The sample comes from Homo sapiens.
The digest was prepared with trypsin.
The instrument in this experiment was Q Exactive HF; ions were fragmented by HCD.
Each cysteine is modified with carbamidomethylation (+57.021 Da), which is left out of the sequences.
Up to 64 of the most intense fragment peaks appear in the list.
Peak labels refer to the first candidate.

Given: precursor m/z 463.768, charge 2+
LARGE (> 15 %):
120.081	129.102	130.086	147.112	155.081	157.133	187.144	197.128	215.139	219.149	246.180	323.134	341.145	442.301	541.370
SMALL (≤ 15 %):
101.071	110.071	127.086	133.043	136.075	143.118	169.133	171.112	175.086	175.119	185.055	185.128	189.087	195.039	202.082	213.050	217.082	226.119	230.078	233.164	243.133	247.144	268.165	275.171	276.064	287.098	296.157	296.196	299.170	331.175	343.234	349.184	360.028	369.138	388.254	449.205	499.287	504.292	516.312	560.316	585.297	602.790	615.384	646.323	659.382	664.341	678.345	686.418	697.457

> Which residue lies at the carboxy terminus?
K (lysine).

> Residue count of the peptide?
Residue count: 9.

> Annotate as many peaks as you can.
{"y1 +K": 147.112, "y2 +V": 246.180, "y4 +PV": 442.301, "y5 +V": 541.370, "y7 +GV": 697.457, "b2 +DN": 230.078, "b3 +G": 287.098, "y1-H2O": 129.102, "y1-NH3": 130.086, "b2-NH3": 213.050, "b4-NH3": 369.138, "a2": 202.082, "int VVP": 296.196}

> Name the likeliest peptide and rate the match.
DNGVVPVVK
Posterior probability: 99%